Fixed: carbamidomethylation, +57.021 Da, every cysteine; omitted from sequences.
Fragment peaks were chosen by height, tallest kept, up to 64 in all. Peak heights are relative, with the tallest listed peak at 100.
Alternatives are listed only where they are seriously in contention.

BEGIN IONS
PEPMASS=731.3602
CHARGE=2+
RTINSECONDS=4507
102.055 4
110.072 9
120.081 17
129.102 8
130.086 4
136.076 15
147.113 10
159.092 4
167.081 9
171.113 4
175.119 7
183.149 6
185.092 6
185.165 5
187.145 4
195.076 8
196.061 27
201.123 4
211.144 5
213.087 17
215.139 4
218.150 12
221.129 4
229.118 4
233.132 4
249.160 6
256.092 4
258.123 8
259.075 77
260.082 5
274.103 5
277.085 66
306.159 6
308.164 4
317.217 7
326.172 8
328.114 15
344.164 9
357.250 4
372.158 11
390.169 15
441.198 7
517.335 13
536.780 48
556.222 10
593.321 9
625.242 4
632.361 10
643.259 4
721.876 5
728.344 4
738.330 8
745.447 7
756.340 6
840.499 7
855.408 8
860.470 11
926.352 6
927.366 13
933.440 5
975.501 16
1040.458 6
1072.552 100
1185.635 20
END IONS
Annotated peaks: y1 +K (147.113), y2 +A (218.150), y3 +V (317.217), y5 +SL (517.335), y6 +D (632.361), y7 +I (745.447), y8 +D (860.470), y9 +D (975.501), y10 +P (1072.552), y10^2 (536.780), y11 +L (1185.635), y11^2 (593.321), b2 +EM[Oxidation] (277.085), b3 +L (390.169), y1-H2O (129.102), y1-NH3 (130.086), y2-NH3 (201.123), b2-CH4SO (213.087), b2-H2O (259.075), b3-CH4SO (326.172), b3-H2O (372.158), a1 (102.055), internal-VA (171.113), internal-LP-CO (183.149), internal-LP (211.144), internal-DI (229.118), internal-PDD (328.114), internal-LPDD (441.198), internal-PDDID (556.222), internal-PDDIDS (643.259)
Leading candidate: EM[Oxidation]LPDDIDSLVAK
Conf.: 0.99
Modifications: oxidation on M2 | Elemental formula: C62H104N14O24S | Bond coverage: 10 of 12 | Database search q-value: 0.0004 | Precursor neutral mass: 1460.706 Da | Order not shown by the fragments: E1-M2, S9-L10

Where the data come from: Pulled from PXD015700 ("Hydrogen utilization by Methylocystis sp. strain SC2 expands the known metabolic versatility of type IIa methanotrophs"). Source organism: Methylocystis hydrogenophila. The sample: strain: SC2; material: cells. Enzyme: trypsin. The mass spectrometer was Q Exactive.